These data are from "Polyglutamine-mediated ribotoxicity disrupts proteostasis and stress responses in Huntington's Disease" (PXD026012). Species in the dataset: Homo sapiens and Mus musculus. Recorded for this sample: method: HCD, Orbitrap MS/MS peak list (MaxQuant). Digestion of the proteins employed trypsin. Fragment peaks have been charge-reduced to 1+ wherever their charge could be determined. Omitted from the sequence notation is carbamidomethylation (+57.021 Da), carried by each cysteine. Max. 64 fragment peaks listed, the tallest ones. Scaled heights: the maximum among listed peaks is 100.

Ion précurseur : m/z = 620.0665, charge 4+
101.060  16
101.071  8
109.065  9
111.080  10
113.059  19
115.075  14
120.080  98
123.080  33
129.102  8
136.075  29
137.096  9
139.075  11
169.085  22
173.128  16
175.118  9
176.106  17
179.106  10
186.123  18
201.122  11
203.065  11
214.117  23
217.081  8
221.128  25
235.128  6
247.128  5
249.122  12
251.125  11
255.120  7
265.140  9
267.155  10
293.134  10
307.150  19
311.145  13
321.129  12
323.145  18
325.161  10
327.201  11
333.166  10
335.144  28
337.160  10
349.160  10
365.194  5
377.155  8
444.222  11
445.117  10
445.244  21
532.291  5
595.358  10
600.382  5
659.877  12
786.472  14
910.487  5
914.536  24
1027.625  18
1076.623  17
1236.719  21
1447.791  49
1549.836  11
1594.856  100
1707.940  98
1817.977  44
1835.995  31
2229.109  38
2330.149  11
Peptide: FTDDYQLFEELGKGAFSVVRR (confident, 99%)
Theoretical neutral mass: 2476.2387 Da | Error: -0.7 ppm | Explained intensity: 51% | Backbone bonds with an ion: 10 of 20 | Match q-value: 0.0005 | Neutral mass: 2476.237 Da
Annotation:
101.060  16 [n/a]
101.071  8 [imm(Q)]
109.065  9 [n/a]
111.080  10 [n/a]
113.059  19 [n/a]
115.075  14 [n/a]
120.080  98 [imm(F)]
123.080  33 [n/a]
129.102  8 [n/a]
136.075  29 [imm(Y)]
137.096  9 [n/a]
139.075  11 [n/a]
169.085  22 [n/a]
173.128  16 [n/a]
175.118  9 [y1]
176.106  17 [n/a]
179.106  10 [n/a]
186.123  18 [int. GK]
201.122  11 [n/a]
203.065  11 [n/a]
214.117  23 [n/a]
217.081  8 [int. TD]
221.128  25 [a2]
235.128  6 [n/a]
247.128  5 [n/a]
249.122  12 [b2]
251.125  11 [n/a]
255.120  7 [n/a]
265.140  9 [n/a]
267.155  10 [n/a]
293.134  10 [n/a]
307.150  19 [n/a]
311.145  13 [n/a]
321.129  12 [n/a]
323.145  18 [n/a]
325.161  10 [n/a]
327.201  11 [n/a]
333.166  10 [n/a]
335.144  28 [n/a]
337.160  10 [n/a]
349.160  10 [n/a]
365.194  5 [n/a]
377.155  8 [n/a]
444.222  11 [n/a]
445.117  10 [n/a]
445.244  21 [n/a]
532.291  5 [y14^3]
595.358  10 [y11^2]
600.382  5 [n/a]
659.877  12 [y12^2]
786.472  14 [n/a]
910.487  5 [n/a]
914.536  24 [n/a]
1027.625  18 [n/a]
1076.623  17 [y10]
1236.719  21 [n/a]
1447.791  49 [y13]
1549.836  11 [n/a]
1594.856  100 [y14]
1707.940  98 [y15]
1817.977  44 [y16-H2O]
1835.995  31 [y16]
2229.109  38 [y19]
2330.149  11 [y20]